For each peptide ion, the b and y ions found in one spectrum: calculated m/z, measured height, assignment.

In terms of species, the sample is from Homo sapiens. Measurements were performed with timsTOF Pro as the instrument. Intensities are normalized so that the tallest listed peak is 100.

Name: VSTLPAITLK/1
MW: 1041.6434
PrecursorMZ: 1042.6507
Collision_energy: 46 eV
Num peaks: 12
260.197 44 y2
401.239 21 b4
474.329 29 y4
498.292 41 b5
545.366 8 y5
569.329 43 b6
642.419 100 y6
682.413 20 b7
755.503 11 y7
783.461 52 b8
856.550 32 y8
896.545 31 b9

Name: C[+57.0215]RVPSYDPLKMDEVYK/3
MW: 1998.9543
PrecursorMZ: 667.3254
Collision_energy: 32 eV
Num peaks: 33
310.176 15 y2
317.139 13 b2
409.245 5 y3
416.207 17 b3
439.695 11 b7^2
456.728 25 y7^2
488.221 26 b8^2
513.260 2 b4
513.270 12 y8^2
538.287 8 y4
544.763 13 b9^2
561.797 76 y9^2
600.292 33 b5
608.811 10 b10^2
619.310 14 y10^2
653.314 8 y5
674.331 16 b11^2
700.842 17 y11^2
731.844 11 b12^2
763.356 16 b6
784.355 28 y6
792.884 10 y13^2
796.366 22 b13^2
842.419 5 y14^2
845.900 10 b14^2
878.383 100 b7
912.450 10 y7
927.432 12 b15^2
975.435 7 b8
1025.534 13 y8
1088.519 12 b9
1122.586 9 y9
1400.677 5 y11

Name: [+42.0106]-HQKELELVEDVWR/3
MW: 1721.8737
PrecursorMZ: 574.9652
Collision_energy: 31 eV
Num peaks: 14
402.206 37 y6^2
404.203 64 b6^2
436.230 53 b3
460.267 32 y3
460.745 100 b7^2
565.273 32 b4
574.801 53 b9^2
575.294 56 y4
678.357 36 b5
681.849 41 b11^2
704.336 10 y5
803.405 43 y6
807.400 27 b6
916.489 45 y7

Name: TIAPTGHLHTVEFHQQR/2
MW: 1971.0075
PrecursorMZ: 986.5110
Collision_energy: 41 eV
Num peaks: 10
431.236 50 y3
568.295 57 y4
678.357 100 b7
715.363 78 y5
791.441 14 b8
844.406 50 y6
928.500 54 b9
943.474 58 y7
1044.522 43 y8
1181.581 61 y9

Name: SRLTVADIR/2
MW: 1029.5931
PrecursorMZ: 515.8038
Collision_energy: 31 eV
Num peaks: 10
288.203 99 y2
403.230 3 y3
458.272 24 b4
474.267 3 y4
573.336 16 y5
628.378 13 b6
674.383 26 y6
743.405 100 b7
787.467 13 y7
856.489 7 b8

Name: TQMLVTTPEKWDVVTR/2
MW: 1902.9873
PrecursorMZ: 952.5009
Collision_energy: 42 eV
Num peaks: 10
230.114 54 b2
361.154 52 b3
474.238 42 b4
474.303 90 y4
573.307 100 b5
589.330 96 y5
775.410 20 y6
1129.592 22 b10
1129.600 20 y9
1543.848 22 y13